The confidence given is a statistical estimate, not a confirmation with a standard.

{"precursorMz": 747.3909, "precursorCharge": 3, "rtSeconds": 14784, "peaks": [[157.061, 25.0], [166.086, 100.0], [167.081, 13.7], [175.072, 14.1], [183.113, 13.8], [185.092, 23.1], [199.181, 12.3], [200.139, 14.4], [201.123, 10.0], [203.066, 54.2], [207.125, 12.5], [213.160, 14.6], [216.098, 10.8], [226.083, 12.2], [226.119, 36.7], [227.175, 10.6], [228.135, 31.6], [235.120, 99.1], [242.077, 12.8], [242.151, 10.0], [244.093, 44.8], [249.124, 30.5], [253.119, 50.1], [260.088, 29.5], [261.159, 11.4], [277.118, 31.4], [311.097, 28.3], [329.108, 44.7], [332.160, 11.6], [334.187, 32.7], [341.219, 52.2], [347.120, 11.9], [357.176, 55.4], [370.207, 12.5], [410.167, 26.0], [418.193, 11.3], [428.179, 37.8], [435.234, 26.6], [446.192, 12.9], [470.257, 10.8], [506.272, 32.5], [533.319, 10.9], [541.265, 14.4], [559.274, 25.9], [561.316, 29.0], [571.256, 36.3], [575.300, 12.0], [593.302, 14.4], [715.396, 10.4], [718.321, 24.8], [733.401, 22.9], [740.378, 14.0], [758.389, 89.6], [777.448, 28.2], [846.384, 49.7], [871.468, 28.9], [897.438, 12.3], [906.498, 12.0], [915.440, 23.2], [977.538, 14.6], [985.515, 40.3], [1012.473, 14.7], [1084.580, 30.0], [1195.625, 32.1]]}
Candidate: SDGSVLLN(+0.98)QLQVNLPHVTASF, 60%; SDGSVLLNQ(+0.98)LQVNLPHVTASF, 35%
The doubt is over which residue is modified.
Precursor neutral mass: 2239.151 Da
Assignments (top candidate): 166.086 [y(1)], 758.389 [y(7)], 357.176 [LN(+0.98)Q internal], 203.066 [b(2)], 341.219 [LQV internal], 253.119 [y(2)], 329.108 [b(4)-H2O], 985.515 [y(9)], 428.179 [b(5)-H2O], 334.187 [PHV internal], 506.272 [PHVTA internal], 1195.625 [y(11)-NH3], 1084.580 [y(10)], 260.088 [b(3)], 871.468 [y(8)], 435.234 [PHVT internal], 559.274 [b(6)], 915.440 [b(9)], 593.302 [PHVTAS internal], 541.265 [b(6)-H2O], 175.072 [a(2)], 740.378 [y(7)-H2O], 446.192 [b(5)], 242.077 [b(3)-H2O], 370.207 [QLQ internal], 897.438 [b(9)-H2O], 347.120 [b(4)], 418.193 [a(5)]

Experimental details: The sample was sourced from Homo sapiens. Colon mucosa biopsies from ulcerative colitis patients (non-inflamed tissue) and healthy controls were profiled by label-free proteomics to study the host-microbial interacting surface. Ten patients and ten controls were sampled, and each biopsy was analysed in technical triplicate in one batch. Sample conditions: material: colon mucosa biopsy (sigmoid); clinical group: healthy control; method: nanoLC C18, Q Exactive Plus, positive DDA, label-free. Fragmentation technique: HCD.